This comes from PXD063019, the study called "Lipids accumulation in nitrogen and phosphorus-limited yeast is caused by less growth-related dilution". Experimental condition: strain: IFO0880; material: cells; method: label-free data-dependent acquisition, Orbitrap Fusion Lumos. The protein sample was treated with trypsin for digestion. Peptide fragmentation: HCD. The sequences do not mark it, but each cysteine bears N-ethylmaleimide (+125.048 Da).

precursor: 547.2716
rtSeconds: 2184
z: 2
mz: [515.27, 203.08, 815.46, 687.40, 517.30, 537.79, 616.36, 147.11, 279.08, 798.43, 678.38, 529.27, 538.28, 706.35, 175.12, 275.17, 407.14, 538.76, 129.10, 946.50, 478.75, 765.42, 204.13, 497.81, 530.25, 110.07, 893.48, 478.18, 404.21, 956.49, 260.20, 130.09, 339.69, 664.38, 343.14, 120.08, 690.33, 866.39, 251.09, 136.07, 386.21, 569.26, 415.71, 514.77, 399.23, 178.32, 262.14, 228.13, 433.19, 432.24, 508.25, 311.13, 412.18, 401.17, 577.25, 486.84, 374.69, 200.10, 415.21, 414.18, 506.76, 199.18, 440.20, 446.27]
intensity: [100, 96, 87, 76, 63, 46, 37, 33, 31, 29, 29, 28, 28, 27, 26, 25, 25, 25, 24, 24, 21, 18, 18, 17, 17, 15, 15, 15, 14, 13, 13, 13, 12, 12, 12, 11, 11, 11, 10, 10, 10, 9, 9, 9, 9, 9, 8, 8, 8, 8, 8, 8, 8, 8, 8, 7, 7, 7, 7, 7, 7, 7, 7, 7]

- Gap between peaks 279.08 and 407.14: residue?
  Observed difference: 128.06. Matching residue: glutamine (Q). Residue mass: 128.06.

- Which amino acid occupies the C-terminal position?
  Lysine, K.

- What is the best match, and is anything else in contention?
  M[Oxidation]MQAVLEAGK
ID confidence: 0.95

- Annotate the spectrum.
  y1 (147.11) | y2 (204.13) | y3 (275.17) | y4 (404.21) | y5 (517.30) | y6 (616.36) | y7 (687.40) | y8 (815.46) | y9 (946.50) | b2 (279.08) | b3 (407.14) | b4 (478.18) | b5 (577.25) | b6 (690.33) | y1-H2O (129.10) | y1-NH3 (130.09) | y4-H2O (386.21) | y8-NH3 (798.43) | y8-H2O^2 (399.23) | b3-CH4SO (343.14) | a2 (251.09) | p-CH4SO^2 (515.27) | p-NH3^2 (538.76) | internal-QA (200.10)

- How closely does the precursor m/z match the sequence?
  From the calculated m/z, 547.2727, an error of -1.9 ppm follows.